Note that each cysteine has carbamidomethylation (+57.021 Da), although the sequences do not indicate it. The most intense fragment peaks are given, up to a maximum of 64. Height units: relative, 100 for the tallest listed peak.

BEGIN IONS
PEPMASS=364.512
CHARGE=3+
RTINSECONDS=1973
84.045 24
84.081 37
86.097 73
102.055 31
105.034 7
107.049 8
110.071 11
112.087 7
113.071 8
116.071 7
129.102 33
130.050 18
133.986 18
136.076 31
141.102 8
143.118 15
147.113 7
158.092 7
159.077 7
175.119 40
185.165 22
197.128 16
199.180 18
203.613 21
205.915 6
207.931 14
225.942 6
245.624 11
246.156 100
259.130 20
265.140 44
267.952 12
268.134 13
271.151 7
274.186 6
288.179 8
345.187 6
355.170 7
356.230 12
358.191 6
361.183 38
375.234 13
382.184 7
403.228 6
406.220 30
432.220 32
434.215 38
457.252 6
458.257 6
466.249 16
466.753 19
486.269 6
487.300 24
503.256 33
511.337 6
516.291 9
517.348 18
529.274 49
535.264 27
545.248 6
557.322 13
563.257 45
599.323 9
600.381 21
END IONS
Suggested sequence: GRGYEPADAR [secure, 99%]
Elemental formula: C45H70N16O16; Intensity explained: 45%; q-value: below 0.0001; Protein match: DNA-directed RNA polymerase subunit alpha (rpoA, O52760); Location: 148-157; Species: Pseudomonas aeruginosa; Measured neutral mass: 1090.514 Da; Order not fixed by the main ion series: G1-G3
Annotated peaks:
246.156 y2
529.274 y5
563.257 b5
265.140 y5 2+
175.119 y1
434.215 b4
361.183 y3
432.220 y4
102.055 imm(E)
136.076 imm(Y)
406.220 a4
535.264 a5
84.045 imm(E-H2O)
158.092 y1-NH3
271.151 b3
112.087 imm(R-NH3)
545.248 b5-H2O

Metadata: The sample originates from Pseudomonas aeruginosa PAO1. Recorded for this sample: strain: PAO1; material: cell lysate; medium: iron-starvation medium. Digestion enzyme: trypsin. The spectra were recorded on Q Exactive.